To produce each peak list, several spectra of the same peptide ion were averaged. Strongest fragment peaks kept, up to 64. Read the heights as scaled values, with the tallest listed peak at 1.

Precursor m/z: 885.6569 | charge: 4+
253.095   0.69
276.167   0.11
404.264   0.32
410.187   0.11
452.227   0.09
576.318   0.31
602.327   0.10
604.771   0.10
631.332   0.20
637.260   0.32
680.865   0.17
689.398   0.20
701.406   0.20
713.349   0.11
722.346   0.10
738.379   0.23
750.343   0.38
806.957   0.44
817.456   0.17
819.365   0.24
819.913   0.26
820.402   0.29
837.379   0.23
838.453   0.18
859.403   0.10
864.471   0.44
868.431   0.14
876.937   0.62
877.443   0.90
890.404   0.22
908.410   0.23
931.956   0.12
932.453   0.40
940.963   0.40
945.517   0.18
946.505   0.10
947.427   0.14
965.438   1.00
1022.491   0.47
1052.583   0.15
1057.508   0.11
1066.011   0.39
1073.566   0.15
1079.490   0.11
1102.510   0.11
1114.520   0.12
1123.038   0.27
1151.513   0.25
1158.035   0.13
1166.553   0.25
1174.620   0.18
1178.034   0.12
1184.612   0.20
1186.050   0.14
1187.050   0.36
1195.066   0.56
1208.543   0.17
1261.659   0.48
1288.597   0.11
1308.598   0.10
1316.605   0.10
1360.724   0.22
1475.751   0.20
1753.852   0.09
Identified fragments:
b2	253.095
y2	276.167
y3	404.264
b8-H2O++	410.187
y5	576.318
b12++	604.771
y11++	631.332
b6	637.260
y12++	680.865
y6	689.398
a7	722.346
y13++	738.379
b7	750.343
y7	817.456
b8-H2O	819.365
y14++	819.913
y14++ 13C	820.402
b8	837.379
y15-NH3++	868.431
y15++	876.937
y15++ 13C	877.443
b9-H2O	890.404
b9	908.410
y16-H2O++	931.956
y16-NH3++	932.453
y16++	940.963
y8	945.517
y8 13C	946.505
b10-H2O	947.427
b10	965.438
y17++	1022.491
y18-NH3++	1057.508
y18++	1066.011
y9	1073.566
y19-NH3++	1114.520
y19++	1123.038
b11	1151.513
y20-NH3++	1158.035
y20++	1166.553
y10	1174.620
y21-H2O++	1186.050
y21++	1195.066
b12	1208.543
y11	1261.659
y23++	1316.605
y12	1360.724
y13	1475.751
Match: DHPGTEISAGWGSNSYQNYDVSTQQQLGDKTR [0.99]
Modified residues: none
Elemental formula: C149H223N45O56
Monoisotopic mass: 3538.5985 Da
Intensity explained: 81%

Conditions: The analysed material came from Escherichia coli. For these spectra the fragmentation method was HCD.